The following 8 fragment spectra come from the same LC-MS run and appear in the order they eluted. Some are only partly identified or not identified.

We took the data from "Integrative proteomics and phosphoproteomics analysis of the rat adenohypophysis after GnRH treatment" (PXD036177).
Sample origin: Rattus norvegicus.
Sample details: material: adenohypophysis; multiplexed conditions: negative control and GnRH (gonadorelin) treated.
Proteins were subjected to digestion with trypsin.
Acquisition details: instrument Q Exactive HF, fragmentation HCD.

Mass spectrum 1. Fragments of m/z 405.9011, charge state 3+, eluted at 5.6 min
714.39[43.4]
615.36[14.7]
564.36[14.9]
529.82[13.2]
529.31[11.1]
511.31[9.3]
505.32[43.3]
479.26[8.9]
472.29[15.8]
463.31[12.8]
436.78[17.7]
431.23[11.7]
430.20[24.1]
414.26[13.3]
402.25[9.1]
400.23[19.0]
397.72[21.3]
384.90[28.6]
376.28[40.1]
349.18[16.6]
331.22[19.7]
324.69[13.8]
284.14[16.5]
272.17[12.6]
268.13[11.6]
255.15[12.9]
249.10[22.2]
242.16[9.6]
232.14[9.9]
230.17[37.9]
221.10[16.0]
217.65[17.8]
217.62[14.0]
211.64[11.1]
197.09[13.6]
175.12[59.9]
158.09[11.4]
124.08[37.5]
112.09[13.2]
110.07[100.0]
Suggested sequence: no reliable match

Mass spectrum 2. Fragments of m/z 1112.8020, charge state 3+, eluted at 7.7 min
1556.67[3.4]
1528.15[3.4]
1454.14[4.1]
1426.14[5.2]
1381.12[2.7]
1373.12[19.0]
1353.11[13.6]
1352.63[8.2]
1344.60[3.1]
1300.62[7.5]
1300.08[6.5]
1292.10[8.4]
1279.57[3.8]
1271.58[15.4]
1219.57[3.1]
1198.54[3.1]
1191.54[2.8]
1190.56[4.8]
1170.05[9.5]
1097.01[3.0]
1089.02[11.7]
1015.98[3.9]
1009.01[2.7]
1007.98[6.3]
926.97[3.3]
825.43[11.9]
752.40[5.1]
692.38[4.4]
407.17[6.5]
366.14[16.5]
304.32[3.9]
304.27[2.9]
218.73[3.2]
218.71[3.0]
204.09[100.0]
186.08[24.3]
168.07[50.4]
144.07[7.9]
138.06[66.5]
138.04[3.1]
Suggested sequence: none found

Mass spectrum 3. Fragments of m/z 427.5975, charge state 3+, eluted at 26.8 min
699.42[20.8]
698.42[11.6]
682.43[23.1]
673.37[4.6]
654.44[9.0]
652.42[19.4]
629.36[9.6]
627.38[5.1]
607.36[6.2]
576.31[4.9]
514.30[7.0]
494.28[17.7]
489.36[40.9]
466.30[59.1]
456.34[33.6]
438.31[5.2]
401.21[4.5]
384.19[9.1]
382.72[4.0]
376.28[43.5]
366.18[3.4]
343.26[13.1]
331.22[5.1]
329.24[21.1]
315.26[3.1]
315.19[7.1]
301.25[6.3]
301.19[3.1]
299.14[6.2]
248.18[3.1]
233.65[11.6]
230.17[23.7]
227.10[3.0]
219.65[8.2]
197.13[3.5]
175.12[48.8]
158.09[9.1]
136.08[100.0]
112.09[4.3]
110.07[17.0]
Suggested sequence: unidentified

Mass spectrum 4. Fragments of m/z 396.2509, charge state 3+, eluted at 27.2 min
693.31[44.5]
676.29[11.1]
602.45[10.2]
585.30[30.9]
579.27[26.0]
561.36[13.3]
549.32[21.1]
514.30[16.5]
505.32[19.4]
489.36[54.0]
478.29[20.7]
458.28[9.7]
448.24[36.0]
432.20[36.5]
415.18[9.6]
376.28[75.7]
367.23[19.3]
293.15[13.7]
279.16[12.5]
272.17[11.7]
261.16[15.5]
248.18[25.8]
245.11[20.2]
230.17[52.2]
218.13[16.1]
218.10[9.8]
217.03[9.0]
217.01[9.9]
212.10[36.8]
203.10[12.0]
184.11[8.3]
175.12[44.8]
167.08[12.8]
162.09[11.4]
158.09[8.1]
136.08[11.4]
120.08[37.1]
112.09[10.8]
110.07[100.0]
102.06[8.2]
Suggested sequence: no peptide assigned

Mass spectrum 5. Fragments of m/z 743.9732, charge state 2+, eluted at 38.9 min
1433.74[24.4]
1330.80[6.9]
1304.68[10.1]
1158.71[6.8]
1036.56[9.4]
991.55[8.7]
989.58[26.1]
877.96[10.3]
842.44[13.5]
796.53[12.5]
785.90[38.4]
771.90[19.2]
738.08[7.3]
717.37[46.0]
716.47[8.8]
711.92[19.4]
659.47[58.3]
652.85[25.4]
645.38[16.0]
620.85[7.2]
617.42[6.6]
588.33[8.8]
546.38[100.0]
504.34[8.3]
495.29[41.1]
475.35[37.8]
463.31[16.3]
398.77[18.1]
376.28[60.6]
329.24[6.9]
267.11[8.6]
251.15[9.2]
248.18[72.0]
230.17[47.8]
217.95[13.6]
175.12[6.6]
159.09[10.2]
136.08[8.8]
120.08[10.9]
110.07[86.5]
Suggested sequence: (+229.16)-VSGNLAVIQK(+229.16)
Confidence in the match: 0.60
Alternatives: -
Peaks accounted for: 376.28 y1; 230.17 whole tag; 716.47 y4; 504.34 y2; 329.24 b1; 1158.71 y9; 617.42 y3

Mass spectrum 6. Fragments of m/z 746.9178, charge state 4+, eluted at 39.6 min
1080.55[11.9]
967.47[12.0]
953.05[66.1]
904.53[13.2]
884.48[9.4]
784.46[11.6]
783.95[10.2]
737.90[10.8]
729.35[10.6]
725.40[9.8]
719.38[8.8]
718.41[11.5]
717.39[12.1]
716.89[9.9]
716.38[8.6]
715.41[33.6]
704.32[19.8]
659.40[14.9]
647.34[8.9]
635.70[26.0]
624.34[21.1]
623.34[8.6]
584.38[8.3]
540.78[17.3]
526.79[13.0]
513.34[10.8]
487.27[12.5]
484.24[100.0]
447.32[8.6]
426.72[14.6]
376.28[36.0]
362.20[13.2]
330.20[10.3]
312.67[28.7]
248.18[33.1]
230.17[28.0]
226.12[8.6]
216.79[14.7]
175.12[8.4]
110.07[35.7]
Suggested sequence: unassigned

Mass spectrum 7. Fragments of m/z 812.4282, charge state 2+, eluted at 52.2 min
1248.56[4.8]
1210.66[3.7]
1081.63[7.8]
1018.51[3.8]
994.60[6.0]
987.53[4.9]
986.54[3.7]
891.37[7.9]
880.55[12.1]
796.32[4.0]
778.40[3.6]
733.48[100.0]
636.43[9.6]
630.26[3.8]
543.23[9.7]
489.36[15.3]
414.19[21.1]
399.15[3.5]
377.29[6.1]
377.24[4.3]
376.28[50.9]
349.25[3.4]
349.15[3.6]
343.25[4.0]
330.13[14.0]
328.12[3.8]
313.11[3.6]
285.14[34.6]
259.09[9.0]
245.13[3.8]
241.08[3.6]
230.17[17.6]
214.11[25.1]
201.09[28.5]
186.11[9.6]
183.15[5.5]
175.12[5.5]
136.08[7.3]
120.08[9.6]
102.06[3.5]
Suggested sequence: no peptide assigned

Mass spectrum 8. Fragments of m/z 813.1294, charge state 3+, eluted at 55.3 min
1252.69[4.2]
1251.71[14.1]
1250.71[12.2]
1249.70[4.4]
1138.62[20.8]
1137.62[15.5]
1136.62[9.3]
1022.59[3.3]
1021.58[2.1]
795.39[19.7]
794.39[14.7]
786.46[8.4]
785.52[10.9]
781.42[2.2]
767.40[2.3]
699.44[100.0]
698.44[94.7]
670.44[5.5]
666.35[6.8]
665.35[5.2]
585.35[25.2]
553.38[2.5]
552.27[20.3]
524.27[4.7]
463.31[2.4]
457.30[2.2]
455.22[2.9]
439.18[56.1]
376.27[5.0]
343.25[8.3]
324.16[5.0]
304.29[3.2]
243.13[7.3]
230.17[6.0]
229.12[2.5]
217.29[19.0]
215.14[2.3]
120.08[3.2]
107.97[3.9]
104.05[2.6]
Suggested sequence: no reliable match